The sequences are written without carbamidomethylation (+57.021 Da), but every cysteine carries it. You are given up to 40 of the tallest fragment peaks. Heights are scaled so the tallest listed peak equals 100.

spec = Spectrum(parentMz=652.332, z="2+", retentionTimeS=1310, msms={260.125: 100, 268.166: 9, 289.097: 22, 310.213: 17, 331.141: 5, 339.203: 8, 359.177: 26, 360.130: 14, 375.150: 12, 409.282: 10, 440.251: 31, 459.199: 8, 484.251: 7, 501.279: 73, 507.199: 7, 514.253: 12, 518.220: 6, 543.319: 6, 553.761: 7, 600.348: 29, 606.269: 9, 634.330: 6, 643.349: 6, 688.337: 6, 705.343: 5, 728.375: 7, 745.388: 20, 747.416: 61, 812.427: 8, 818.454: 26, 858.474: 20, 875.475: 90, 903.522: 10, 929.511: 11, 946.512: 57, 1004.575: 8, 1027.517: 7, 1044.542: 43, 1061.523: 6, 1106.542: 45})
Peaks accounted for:
  260.125 y3
  1044.542 b10
  745.388 b7
  858.474 b8
  514.253 b10-NH3 2+
  375.150 y4
  929.511 b9
  1027.517 b10-NH3
  543.319 b5
Top candidate: KVLSDMAIADPSG - probable
Theoretical neutral mass: 1302.6490 Da
Explained intensity: 27%
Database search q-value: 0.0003
Observed mass: 1302.649 Da
Cleavage: one end was not made by the enzyme
Order not fixed by the main ion series: K1-D5, M6-A7, P11-G13

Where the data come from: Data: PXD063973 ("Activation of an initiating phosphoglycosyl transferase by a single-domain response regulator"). The origin of the sample is Myxococcus xanthus DK 1622. The study asks how the phosphorylated single-domain response regulator EpsW activates exopolysaccharide biosynthesis in Myxococcus xanthus. It compares whole-cell proteomes of an epsW deletion mutant and wild type, and uses MiniTurbo proximity labelling (mTurbo-EpsW versus an sfGFP-mTurbo control) in wild type, difE and difD difG mutant backgrounds to find EpsW interaction partners. The sample: strain: DK1622 background; material: cells. Protease used: trypsin. Instrument: Orbitrap Exploris 480, HCD.